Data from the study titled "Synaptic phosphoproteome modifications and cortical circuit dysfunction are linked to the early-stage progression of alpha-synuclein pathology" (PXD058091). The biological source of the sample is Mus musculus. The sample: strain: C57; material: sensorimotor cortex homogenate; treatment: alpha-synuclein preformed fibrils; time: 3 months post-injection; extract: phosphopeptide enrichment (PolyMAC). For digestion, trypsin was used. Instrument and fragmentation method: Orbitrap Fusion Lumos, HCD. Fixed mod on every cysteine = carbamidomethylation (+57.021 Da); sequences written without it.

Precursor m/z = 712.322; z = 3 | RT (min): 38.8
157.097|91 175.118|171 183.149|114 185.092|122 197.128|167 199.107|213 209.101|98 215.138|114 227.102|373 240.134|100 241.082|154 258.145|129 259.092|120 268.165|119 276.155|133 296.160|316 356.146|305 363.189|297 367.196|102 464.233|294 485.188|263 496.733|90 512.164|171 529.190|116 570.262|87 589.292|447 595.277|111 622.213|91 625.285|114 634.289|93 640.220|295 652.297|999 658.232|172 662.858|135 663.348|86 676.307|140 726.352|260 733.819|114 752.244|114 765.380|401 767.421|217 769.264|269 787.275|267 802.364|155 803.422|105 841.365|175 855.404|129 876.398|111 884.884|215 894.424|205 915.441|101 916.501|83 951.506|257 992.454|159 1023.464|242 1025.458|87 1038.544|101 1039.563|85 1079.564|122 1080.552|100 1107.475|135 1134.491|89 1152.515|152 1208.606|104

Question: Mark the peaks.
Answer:
- 175.118: y1+
- 589.292: y5+
- 726.352: y6+
- 855.404: y7+
- 992.454: y8+
- 496.733: y8++
- 1107.475: y9+
- 676.307: y11++
- 733.819: y12++
- 841.365: y14++
- 884.884: y15++
- 296.160: b3+
- 367.196: b4+
- 652.297: b7-NH3+
- 197.128: a2+
- 268.165: a3+

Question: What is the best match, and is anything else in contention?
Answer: (-17.03)-QLAASSQDMIDHEHPESTR [0.99]